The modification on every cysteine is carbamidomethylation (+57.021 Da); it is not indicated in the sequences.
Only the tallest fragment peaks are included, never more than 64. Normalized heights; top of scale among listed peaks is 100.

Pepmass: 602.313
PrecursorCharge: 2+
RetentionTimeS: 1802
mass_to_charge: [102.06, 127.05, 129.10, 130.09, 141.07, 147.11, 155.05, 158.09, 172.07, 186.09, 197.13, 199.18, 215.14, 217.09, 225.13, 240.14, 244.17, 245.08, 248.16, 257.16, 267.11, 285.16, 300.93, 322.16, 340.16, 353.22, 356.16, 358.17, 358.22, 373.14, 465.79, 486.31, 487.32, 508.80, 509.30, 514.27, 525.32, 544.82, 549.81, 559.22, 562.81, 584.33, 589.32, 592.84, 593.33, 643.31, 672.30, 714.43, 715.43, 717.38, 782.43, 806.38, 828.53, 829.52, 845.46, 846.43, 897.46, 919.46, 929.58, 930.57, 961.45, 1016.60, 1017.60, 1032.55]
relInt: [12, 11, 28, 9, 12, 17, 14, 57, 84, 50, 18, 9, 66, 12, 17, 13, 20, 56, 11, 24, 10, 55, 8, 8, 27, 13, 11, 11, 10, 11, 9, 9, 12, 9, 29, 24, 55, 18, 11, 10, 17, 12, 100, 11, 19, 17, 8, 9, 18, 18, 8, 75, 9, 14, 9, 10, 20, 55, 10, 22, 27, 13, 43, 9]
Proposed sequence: GNIIYEHETK (firm)
Modified residues: none; Monoisotopic mass: 1202.5932 Da; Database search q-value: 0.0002; Protein match: Transglycosylase domain-containing protein (RAK27_06790, A0AAW9JXX1); Residues: 816-825; Neutral mass: 1202.611 Da; Order not shown by the fragments: G1-N2, H7-E8
Peak identities:
- 147.11: y1
- 248.16: y2
- 514.27: y4
- 643.31: y5
- 322.16: y5^2+
- 806.38: y6
- 919.46: y7
- 1032.55: y8
- 172.07: b2
- 285.16: b3
- 129.10: y1-H2O
- 130.09: y1-NH3
- 155.05: b2-NH3
- 257.16: a3
- 559.22: internal-YEHE
- 102.06: immonium E
Further peaks fit a co-eluting peptide: EIDEQPAVM[+15.9949]R, 2+, precursor 602.30. Ions: b3 358.17, y5 589.32, y6 717.38, y8 961.45

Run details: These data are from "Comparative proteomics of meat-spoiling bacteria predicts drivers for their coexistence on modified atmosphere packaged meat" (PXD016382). enzyme=trypsin. The measurements used Q Exactive HF-X as the mass spectrometer and HCD for fragmentation.